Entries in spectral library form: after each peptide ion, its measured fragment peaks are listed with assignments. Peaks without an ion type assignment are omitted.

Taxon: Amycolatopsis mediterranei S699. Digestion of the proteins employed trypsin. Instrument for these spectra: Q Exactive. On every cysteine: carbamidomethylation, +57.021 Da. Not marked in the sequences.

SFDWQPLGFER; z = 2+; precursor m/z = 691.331
101.071 5 imm Q
120.081 6 imm F
159.091 27 imm W
175.119 10 y1+
207.113 35 a2+
235.107 12 b2+
263.104 2 int FD
274.119 10 int DW-CO
302.112 12 int DW
304.161 1 y2+
315.143 6 int WQ
350.133 25 b3+
414.719 1 y7-H2O++
430.170 2 int DWQ
508.252 10 y4+
536.216 6 b4+
621.334 2 y5+
664.273 2 b5+
701.361 6 y6-NH3+
718.388 100 y6+
829.419 7 y7-NH3+
846.445 20 y7+
1032.518 12 y8+
1147.555 14 y9+
Conf.: 0.99

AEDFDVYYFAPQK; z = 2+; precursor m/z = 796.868
120.081 10 imm F
129.102 6 y1-H2O+
130.087 2 y1-NH3+
136.076 3 imm Y
147.113 2 y1+
173.092 31 a2+
201.087 35 b2+
226.118 25 int PQ
235.106 14 int DF-CO
245.077 7 int ED
258.145 4 y2-NH3+
263.102 14 int DF
275.171 3 y2+
316.114 39 b3+
354.214 4 y3-H2O+
372.224 100 y3+
378.127 16 int DFD
435.189 7 a4+
443.263 28 y4+
463.183 2 b4+
474.204 3 int YYF
477.200 2 int DFDV
507.174 2 int EDFD
560.202 2 b5-H2O+
578.210 9 b5+
590.328 16 y5+
677.272 2 b6+
753.393 19 y6+
916.454 36 y7+
1015.517 13 y8+
1130.550 16 y9+
1392.634 7 y11+
Conf.: 0.99

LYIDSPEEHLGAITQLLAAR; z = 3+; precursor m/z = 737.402
175.119 8 y1+
249.160 100 a2+
277.154 55 b2+
430.275 6 y4+
543.361 8 y5+
772.465 15 y7+
809.944 14 y15++
810.448 24 y15++ iso1
853.461 16 y16++
853.964 33 y16++ iso1
885.549 8 y8+
910.967 6 y17++
967.523 8 y18++
1013.610 39 y10+
1126.685 13 y11+
1127.691 17 y11+ iso1
1263.736 5 y12+
Conf.: 0.99

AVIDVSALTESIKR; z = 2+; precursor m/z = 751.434
143.118 43 a2+
171.113 56 b2+
175.118 17 y1+
187.108 5 int VS
229.117 6 int ID
399.222 43 b4+
502.793 5 y9++
503.326 6 y4+
552.320 8 y10++
609.831 5 y11++
632.364 7 y5+
666.380 27 y12++
733.418 40 y6+
846.502 40 y7+
917.537 35 y8+
1004.572 100 y9+
1103.625 24 y10+
1218.672 47 y11+
1331.727 22 y12+
Conf.: 0.99